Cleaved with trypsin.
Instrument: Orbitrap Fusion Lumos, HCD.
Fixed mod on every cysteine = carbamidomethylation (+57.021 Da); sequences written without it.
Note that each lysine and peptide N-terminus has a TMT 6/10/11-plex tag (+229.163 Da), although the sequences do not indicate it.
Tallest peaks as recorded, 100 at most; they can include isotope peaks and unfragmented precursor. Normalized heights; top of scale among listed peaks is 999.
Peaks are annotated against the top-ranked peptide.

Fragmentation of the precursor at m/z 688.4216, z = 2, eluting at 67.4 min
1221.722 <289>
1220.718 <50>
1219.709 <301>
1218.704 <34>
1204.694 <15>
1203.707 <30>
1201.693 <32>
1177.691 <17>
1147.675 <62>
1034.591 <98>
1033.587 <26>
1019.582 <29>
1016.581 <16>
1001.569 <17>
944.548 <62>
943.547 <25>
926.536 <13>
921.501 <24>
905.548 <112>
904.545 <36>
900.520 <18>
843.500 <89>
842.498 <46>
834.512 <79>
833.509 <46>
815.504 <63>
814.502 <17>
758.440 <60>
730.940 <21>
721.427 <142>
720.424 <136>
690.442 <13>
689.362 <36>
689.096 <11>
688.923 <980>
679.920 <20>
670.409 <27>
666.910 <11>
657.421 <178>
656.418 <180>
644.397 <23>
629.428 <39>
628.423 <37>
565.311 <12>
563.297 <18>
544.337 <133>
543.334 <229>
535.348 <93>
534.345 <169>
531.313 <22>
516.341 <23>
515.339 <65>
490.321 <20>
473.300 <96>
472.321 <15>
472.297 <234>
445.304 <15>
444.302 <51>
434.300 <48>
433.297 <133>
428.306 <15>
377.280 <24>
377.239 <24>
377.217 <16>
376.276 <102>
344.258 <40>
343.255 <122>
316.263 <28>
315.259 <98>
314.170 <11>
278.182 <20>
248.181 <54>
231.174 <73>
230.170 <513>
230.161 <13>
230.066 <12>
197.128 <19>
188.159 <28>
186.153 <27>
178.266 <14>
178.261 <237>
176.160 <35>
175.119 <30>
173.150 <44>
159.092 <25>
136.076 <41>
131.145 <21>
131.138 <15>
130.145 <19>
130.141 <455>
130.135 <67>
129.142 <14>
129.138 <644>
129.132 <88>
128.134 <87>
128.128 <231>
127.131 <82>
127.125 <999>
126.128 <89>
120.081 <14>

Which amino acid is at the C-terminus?
K (lysine).

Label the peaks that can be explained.
| m/z | ion |
|---|---|
| 376.28 | y1 |
| 433.30 | y2 |
| 534.35 | y3 |
| 720.42 | y4 |
| 833.51 | y5 |
| 904.55 | y6 |
| 1033.59 | y7 |
| 343.26 | b1 |
| 472.30 | b2 |
| 543.33 | b3 |
| 656.42 | b4 |
| 842.50 | b5 |
| 943.55 | b6 |
| 815.50 | y5-H2O |
| 315.26 | a1 |
| 444.30 | a2 |
| 515.34 | a3 |
| 628.42 | a4 |
| 814.50 | a5 |
| 314.17 | int(EAL) |
| 159.09 | imm. W |
| 230.17 | cleaved tag |
| 126.13 | reporter |
| 127.13 | reporter |
| 127.13 | reporter |
| 128.13 | reporter |
| 128.13 | reporter |
| 129.13 | reporter |
| 129.14 | reporter |
| 129.14 | reporter |
| 130.14 | reporter |
| 130.14 | reporter |
| 130.15 | reporter |
| 131.14 | reporter |
| 131.15 | reporter |
| 231.17 | cleaved tag M+1 |
| 316.26 | a1 M+1 |
| 344.26 | b1 M+1 |
| 377.28 | y1 M+1 |
| 434.30 | y2 M+1 |
| 445.30 | a2 M+1 |
| 473.30 | b2 M+1 |
| 516.34 | a3 M+1 |
| 535.35 | y3 M+1 |
| 544.34 | b3 M+1 |

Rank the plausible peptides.
LEALWTGK (0.99)

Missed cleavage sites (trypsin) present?
Missed sites: 0.

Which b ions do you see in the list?
b1, b2, b3, b4, b5 and b6.

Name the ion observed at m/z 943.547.
The peak at m/z 943.547 belongs to b6, i.e. the first 6 residues (LEALWT), charge 1+.

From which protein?
Alpha-1B-glycoprotein isoform X2 (LOC100759976, A0A9J7H654), residues 422 to 429 (not unique: other genes encoding it, 2).